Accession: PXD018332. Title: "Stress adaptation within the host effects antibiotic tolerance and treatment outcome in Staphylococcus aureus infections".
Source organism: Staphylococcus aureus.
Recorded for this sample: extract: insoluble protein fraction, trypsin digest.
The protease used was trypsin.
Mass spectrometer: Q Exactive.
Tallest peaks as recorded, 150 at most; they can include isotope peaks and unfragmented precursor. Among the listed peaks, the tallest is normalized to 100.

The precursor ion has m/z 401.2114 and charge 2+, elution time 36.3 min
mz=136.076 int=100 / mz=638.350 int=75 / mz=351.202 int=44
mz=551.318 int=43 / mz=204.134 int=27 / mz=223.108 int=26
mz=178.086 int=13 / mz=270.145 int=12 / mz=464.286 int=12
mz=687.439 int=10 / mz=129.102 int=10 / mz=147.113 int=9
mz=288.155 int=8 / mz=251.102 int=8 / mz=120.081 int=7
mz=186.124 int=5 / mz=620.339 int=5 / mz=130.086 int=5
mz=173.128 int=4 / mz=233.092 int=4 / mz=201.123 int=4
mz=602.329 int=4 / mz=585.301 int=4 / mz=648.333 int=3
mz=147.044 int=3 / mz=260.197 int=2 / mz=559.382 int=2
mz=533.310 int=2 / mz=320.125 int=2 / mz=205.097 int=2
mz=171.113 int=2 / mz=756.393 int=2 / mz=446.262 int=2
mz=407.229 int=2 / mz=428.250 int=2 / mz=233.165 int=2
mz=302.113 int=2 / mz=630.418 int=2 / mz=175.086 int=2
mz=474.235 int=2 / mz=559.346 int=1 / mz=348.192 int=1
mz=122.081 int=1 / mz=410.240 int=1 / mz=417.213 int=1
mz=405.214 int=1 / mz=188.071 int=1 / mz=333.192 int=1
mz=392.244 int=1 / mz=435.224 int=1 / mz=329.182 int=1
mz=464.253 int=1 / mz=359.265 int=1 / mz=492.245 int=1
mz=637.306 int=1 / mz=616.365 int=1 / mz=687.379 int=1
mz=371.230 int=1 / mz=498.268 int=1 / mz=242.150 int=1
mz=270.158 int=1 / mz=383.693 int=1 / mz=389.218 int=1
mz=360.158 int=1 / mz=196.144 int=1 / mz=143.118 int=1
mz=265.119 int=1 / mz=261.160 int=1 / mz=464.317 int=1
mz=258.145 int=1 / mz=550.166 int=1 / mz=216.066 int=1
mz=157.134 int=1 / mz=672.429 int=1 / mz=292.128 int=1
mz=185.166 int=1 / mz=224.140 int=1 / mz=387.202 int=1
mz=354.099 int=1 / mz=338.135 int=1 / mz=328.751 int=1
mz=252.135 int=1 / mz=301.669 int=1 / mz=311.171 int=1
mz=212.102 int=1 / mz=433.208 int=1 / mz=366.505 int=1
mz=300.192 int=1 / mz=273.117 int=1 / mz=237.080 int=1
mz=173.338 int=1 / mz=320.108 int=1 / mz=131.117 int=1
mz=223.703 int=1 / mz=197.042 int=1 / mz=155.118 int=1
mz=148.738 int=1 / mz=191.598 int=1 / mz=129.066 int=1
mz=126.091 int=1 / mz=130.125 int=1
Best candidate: YSSLFGK (secure)
Modified residues: none | Matched intensity: 81% | Bond coverage: 6 of 6 | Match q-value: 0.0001 | Protein: Fructose-1,6-bisphosphatase class 3 (fbp, Q99RB9) | Species: Staphylococcus aureus | Measured neutral mass: 800.408 Da | Order not fixed by the main ion series: none
Ions assigned: [(136.076, "imm Y"), (638.350, "y6"), (351.202, "y3"), (551.318, "y5"), (204.134, "y2"), (223.108, "a2"), (270.145, "internal SSL-18"), (464.286, "y4"), (129.102, "y1-18"), (147.113, "y1"), (288.155, "internal SSL"), (251.102, "b2"), (120.081, "imm F"), (186.124, "y2-18"), (620.339, "y6-18"), (130.086, "y1-17"), (173.128, "internal SL-28"), (233.092, "b2-18"), (201.123, "internal SL"), (533.310, "y5-18"), (320.125, "b3-18"), (205.097, "internal FG"), (233.165, "internal LF-28"), (348.192, "internal SLF"), (405.214, "internal SLFG"), (333.192, "y3-18"), (435.224, "internal SSLF"), (261.160, "internal LF"), (338.135, "b3"), (433.208, "b4-18")]